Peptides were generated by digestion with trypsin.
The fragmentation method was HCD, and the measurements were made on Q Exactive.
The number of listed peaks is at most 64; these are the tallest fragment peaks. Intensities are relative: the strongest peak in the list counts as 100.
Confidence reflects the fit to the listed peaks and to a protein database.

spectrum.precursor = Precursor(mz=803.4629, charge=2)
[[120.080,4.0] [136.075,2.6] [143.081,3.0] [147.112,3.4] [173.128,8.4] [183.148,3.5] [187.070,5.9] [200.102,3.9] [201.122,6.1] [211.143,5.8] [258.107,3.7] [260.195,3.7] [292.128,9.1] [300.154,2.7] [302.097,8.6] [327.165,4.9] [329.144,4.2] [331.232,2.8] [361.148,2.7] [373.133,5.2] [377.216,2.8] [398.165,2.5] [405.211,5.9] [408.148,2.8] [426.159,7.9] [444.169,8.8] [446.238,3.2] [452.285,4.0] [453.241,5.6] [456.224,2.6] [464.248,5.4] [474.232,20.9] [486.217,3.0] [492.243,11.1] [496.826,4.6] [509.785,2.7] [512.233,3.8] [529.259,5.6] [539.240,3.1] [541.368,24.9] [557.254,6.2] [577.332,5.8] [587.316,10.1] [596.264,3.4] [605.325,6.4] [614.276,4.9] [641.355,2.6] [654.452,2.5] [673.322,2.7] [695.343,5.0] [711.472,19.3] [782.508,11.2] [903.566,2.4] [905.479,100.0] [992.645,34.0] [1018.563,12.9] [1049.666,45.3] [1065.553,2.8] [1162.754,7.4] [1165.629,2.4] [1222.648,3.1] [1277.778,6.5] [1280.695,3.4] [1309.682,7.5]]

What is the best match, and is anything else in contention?
AAGEDLGPLAGLPLAIK
Estimated confidence: 0.99
Close rivals: nothing close

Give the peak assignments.
b2 143.081; y1 147.112; internal PL-28 183.148; internal GE 187.070; b3 200.102; internal PL 211.143; internal AGE 258.107; y2 260.195; internal GED 302.097; b4 329.144; y3 331.232; internal AGED 373.133; b5-18 426.159; b5 444.169; internal PLAGL 452.285; y10(2+) 496.826; a6 529.259; b6-18 539.240; y5 541.368; b6 557.254; b7-18 596.264; b7 614.276; y6 654.452; y7 711.472; y8 782.508; y10 992.645; y11 1049.666; b12 1065.553; y12 1162.754; y13 1277.778